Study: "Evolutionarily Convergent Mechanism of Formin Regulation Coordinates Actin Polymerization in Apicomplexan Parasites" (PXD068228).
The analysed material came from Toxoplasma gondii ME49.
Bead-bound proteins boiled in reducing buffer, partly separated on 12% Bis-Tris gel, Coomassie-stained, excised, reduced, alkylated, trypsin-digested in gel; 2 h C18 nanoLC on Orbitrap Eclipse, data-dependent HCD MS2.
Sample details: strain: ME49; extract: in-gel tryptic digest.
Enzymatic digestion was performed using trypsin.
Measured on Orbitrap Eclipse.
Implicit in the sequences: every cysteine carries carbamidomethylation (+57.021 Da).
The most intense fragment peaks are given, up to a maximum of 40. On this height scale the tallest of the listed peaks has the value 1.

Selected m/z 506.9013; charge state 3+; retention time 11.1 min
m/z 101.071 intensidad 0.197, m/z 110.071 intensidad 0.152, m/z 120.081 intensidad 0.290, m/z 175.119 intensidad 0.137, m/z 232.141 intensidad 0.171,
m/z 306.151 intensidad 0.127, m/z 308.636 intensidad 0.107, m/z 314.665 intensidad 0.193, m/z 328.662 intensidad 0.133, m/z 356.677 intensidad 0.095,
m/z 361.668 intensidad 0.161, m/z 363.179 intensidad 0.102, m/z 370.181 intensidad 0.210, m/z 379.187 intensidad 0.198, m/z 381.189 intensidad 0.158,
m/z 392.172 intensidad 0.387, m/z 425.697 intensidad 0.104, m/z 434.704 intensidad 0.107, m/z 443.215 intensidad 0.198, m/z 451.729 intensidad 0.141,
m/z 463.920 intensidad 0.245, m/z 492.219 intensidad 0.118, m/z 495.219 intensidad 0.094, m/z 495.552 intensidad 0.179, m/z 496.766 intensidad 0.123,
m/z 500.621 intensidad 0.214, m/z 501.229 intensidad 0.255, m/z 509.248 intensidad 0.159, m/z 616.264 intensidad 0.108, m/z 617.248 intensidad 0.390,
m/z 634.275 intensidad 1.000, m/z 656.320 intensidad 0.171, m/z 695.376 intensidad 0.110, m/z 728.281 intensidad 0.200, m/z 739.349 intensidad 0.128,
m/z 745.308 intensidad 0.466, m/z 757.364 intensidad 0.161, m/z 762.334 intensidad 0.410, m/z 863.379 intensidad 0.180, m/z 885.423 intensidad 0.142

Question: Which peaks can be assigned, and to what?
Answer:
immonium Q	101.07
immonium H	110.07
immonium F	120.08
y1	175.12
y2	232.14
b5²⁺	328.66
b3-H2O	363.18
b6-H2O²⁺	370.18
b6²⁺	379.19
b3	381.19
y3	392.17
b7-NH3²⁺	434.70
b7²⁺	443.22
b4-NH3	492.22
precursor-NH3³⁺	501.23
b4	509.25
y5-NH3	617.25
y5	634.28
b5	656.32
b6-H2O	739.35
y6-NH3	745.31
b6	757.36
y6	762.33
y7	863.38
b7	885.42

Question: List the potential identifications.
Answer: KDHQFTQQNCGR [99%]

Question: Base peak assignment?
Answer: Peak m/z 634.275 -> y5: the last 5 residues (QNCGR), charge 1+.

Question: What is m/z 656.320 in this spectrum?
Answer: You are looking at b5 at m/z 656.320, which corresponds to the first 5 residues (KDHQF), charge 1+.